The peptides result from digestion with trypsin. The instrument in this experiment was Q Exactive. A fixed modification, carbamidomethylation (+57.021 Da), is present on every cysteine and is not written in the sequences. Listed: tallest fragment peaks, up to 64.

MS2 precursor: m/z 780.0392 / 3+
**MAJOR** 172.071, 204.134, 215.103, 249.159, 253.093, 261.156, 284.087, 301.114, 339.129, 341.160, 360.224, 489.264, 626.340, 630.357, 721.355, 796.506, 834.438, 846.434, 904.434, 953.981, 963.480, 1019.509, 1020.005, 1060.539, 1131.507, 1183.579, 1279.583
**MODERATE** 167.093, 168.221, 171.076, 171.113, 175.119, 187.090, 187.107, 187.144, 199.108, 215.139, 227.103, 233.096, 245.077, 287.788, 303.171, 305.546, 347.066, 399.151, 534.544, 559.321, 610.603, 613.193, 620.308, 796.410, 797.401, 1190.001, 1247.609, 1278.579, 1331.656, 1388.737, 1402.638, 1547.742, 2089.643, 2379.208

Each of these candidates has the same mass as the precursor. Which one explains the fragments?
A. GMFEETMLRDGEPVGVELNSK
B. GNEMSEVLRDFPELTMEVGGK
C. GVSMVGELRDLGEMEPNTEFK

The peptide is GNEMSEVLRDFPELTMEVGGK (B). In terms of matched b and y ions, the counts are 0 for A, 16 for B and 1 for C.

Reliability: confident
Matched peaks:
- 172.071: b2
- 187.107: y2-NH3
- 187.144: internal LT-CO
- 199.108: internal PE-CO
- 204.134: y2
- 215.139: internal LT
- 227.103: internal PE
- 233.096: internal TM
- 261.156: y3
- 284.087: b3-NH3
- 301.114: b3
- 360.224: y4
- 489.264: y5
- 620.308: y6
- 721.355: y7
- 796.410: y14++
- 834.438: y8
- 953.981: y17++
- 963.480: y9
- 1019.509: y18++
- 1020.005: y18++ isotope
- 1060.539: y10
- 1131.507: b10
- 1278.579: b11